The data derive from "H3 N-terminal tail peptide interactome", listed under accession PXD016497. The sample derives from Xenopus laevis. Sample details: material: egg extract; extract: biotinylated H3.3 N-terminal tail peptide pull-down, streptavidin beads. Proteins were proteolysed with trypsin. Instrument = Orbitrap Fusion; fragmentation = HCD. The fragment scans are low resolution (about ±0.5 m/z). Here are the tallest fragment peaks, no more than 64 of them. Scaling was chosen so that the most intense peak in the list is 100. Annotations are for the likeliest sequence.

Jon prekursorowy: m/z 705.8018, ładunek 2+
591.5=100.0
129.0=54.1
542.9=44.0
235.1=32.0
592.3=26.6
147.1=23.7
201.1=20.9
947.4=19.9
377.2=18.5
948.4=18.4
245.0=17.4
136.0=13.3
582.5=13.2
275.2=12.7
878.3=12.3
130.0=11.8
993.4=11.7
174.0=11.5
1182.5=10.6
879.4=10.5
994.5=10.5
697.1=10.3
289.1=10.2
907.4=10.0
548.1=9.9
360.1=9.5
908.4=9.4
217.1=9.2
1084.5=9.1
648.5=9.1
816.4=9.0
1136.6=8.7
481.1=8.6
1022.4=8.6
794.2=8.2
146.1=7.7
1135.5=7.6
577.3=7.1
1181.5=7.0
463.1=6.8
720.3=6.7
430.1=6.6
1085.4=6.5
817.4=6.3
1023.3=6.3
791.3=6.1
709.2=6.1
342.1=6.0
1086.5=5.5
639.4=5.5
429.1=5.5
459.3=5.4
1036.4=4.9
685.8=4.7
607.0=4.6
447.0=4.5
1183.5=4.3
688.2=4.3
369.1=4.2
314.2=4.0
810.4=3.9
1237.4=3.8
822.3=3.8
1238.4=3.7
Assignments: y1 (147.1), y3 (377.2), y5 (591.5), y6 (720.3), y7 (791.3), y8 (878.3), y9 (993.4), y11 (1237.4), b1 (174.0), b2 (289.1), b10 (1135.5), y1-H2O (129.0), y3-NH3 (360.1), a1 (146.1), y5 isotope (592.3), y11 isotope (1238.4)
Rank 1: [Acetyl]-MDEDSAETITEK
Confidence: firm, 99%
Elemental formula: C56H91N13O27S
Calculated mass: 1409.5868 Da
Bonds covered: 10 of 11
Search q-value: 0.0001
Protein match: protein NOXP20 isoform X1 (fam114a1.L, A0A1L8HTP8)
Location: 1-12
Organism: Xenopus laevis
Order not shown by the fragments: T8-I9